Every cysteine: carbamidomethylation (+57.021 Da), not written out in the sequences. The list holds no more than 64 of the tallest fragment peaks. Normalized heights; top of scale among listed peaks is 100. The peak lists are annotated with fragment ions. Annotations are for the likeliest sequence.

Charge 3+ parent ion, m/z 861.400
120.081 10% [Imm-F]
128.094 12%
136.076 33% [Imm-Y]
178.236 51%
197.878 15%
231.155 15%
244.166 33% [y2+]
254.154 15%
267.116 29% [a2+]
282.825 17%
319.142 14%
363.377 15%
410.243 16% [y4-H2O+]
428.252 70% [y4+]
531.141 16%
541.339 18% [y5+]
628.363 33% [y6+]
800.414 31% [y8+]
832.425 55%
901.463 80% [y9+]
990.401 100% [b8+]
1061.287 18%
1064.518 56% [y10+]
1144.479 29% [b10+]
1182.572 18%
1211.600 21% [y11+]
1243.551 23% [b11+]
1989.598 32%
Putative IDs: {"YMEVHSDQPGVQFYTGN[Deamidated]SLPSPK": "95%"}
Mods: deamidation on N17 | Elemental formula: C115H168N28O38S | Intensity explained: 66% | Species: Trichoplusia ni | Stretches of unproven order: Y1-Q8, P9-G10, G16-N17, P20-S21, P22-K23

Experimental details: The study covers Spodoptera frugiperda and Trichoplusia ni. Sample details: strain: High Five; material: cells; extract: tryptic peptides, high pH reversed-phase prefractionated; method: MaxQuant Andromeda peak list, HCD FTMS. Cleaved with trypsin. These are deconvoluted peaks, so an ion of higher charge, the precursor included, can appear at its 1+ m/z.